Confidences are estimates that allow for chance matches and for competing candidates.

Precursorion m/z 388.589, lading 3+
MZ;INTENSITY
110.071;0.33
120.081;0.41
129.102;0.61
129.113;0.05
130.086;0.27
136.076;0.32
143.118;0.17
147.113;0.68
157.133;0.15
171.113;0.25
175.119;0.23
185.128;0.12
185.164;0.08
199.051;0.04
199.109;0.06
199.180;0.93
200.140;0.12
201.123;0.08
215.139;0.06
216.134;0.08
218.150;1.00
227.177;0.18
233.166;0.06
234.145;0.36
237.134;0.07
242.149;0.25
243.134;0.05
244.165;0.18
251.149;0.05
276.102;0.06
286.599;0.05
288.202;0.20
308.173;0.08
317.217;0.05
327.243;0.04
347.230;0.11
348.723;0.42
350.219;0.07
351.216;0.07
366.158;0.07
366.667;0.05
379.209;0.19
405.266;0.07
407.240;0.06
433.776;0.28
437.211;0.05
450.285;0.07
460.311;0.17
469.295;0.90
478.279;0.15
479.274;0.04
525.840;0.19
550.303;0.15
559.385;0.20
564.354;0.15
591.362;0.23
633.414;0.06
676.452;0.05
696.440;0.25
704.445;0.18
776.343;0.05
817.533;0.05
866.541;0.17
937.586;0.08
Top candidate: LLAGLHVLLSK
Posterior probability: 0.99
PTMs: none | Formula: C55H98N14O13 | Backbone bonds with an ion: 10 of 10 | Precursor neutral mass: 1162.745 Da | Order taken from the database: none
Interpreted peaks: 199.180 -> a2+, 469.295 -> y9++, 147.113 -> y1+, 129.102 -> y1-H2O+, 348.723 -> y6++, 234.145 -> y2+, 110.071 -> imm(H), 433.776 -> y8++, 130.086 -> y1-NH3+, 696.440 -> y6+, 171.113 -> internal GL, 242.149 -> internal LAG, 559.385 -> y5+, 525.840 -> y10++, 379.209 -> internal AGLH, 704.445 -> b7+, 227.177 -> b2+, 866.541 -> y8+, 143.118 -> internal GL-CO, 460.311 -> y4+, 157.133 -> internal LA-CO, 185.128 -> internal LA, 347.230 -> y3+, 216.134 -> y2-H2O+, 308.173 -> internal GLH, 937.586 -> y9+, 201.123 -> internal LS, 350.219 -> internal LHV, 405.266 -> y7++, 237.134 -> internal HV, 407.240 -> internal GLHV, 251.149 -> internal LH, 817.533 -> b8+, 676.452 -> a7+

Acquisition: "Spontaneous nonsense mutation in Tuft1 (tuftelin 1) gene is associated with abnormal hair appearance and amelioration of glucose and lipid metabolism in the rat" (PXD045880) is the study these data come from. The sample derives from Rattus norvegicus. The proteins had been digested by trypsin. Spectra were recorded on Orbitrap Exploris 480 using HCD fragmentation.